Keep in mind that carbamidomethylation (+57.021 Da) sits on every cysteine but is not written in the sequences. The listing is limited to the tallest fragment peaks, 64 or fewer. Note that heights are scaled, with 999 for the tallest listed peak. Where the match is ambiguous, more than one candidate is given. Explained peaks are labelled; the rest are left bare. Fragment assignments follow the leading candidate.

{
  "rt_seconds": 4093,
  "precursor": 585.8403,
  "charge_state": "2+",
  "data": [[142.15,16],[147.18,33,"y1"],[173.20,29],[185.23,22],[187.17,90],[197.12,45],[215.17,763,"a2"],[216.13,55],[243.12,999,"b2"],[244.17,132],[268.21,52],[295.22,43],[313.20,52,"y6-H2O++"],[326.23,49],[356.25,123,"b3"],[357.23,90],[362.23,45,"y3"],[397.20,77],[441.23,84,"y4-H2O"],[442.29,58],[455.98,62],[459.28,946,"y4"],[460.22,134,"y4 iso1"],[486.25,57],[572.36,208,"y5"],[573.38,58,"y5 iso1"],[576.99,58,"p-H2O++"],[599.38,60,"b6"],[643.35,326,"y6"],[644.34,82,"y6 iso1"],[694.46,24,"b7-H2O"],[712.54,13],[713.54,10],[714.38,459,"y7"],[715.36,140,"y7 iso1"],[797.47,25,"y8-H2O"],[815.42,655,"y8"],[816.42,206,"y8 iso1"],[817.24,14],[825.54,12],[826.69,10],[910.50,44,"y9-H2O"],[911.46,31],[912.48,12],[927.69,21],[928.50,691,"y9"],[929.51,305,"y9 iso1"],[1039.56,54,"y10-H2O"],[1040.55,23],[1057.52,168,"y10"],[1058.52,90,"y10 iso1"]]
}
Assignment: IELTAALPSQK [near certain]
Mods: none | Precursor error: +0.4 ppm | Explained intensity: 87% | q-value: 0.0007 | Cleavage: one end was not made by the enzyme | Order not fixed by the main ion series: S9-Q10

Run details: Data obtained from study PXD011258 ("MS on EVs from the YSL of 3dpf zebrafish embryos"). Sample: Danio rerio. Sample conditions: material: extracellular vesicles. The protease here was trypsin. Instrument used: LTQ Orbitrap. Fragmentation used: HCD. Expect fragment mass errors of up to 0.5 m/z.